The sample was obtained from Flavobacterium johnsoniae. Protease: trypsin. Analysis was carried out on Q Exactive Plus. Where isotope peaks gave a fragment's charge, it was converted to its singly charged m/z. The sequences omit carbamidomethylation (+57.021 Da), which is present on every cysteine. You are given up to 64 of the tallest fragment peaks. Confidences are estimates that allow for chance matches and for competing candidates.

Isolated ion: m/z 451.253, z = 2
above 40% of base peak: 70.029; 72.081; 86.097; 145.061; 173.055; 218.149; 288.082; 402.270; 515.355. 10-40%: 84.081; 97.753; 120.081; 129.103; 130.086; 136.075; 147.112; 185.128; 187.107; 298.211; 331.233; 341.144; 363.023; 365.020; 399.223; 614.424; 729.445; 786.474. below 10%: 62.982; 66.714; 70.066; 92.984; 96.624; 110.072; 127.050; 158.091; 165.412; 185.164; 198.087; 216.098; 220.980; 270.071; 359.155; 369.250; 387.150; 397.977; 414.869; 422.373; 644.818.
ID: N(deam)GDVLALAK
Reliability: 99%
Mods: deamidation on N1; Monoisotopic mass: 900.4916 Da; Explained intensity: 76%; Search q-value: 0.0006; Protein: Uncharacterized protein (SAMN05444388_101456, A0A1M5GKI6); Neutral mass: 900.491 Da; Stretches of unproven order: none
Fragment ions:
| m/z | ion |
|---|---|
| 72.081 | imm(V) |
| 84.081 | imm(K-NH3) |
| 86.097 | imm(L/I) |
| 129.103 | y1-H2O |
| 130.086 | y1-NH3 |
| 145.061 | a2 |
| 147.112 | y1 |
| 173.055 | b2 |
| 185.128 | int. LA |
| 218.149 | y2 |
| 270.071 | b3-H2O |
| 288.082 | b3 |
| 298.211 | int. LAL |
| 331.233 | y3 |
| 359.155 | a4 |
| 369.250 | int. LALA |
| 387.150 | b4 |
| 399.223 | int. DVLA |
| 402.270 | y4 |
| 515.355 | y5 |
| 614.424 | y6 |
| 729.445 | y7 |
| 786.474 | y8 |